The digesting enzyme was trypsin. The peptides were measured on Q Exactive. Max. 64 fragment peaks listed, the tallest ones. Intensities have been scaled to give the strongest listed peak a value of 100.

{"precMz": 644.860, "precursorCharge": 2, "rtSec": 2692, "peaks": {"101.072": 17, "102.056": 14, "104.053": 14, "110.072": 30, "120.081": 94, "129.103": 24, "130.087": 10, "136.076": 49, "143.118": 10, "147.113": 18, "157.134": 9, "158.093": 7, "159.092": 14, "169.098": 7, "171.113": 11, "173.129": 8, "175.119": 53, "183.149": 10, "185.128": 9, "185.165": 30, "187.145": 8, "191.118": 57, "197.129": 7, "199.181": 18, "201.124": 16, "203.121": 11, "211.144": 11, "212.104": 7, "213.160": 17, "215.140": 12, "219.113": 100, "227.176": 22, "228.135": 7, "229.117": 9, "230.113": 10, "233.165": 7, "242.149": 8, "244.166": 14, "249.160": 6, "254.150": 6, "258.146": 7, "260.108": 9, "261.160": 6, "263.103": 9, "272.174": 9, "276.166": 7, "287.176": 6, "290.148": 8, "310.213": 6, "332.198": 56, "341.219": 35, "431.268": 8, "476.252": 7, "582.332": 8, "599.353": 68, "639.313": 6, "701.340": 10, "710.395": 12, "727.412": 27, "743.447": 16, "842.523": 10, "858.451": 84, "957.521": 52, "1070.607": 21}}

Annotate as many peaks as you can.
175.119 → y1
290.148 → y2
599.353 → y5
727.412 → y6
858.451 → y7
957.521 → y8
1070.607 → y9
219.113 → b2
332.198 → b3
431.268 → b4
158.093 → y1-NH3
582.332 → y5-NH3
191.118 → a2
183.149 → internal PL-CO
185.165 → internal LV-CO
211.144 → internal PL
213.160 → internal LV
233.165 → internal FL-CO
260.108 → internal MQ
261.160 → internal FL
310.213 → internal PLV
101.072 → imm. Q
104.053 → imm. M
120.081 → imm. F

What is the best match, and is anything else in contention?
1. AFLVMQPLVDR 99%

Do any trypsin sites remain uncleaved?
There are none.

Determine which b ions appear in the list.
b2, b3 and b4.

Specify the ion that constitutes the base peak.
mz=219.113; ion=b2; description=the first 2 residues (AF), charge 1+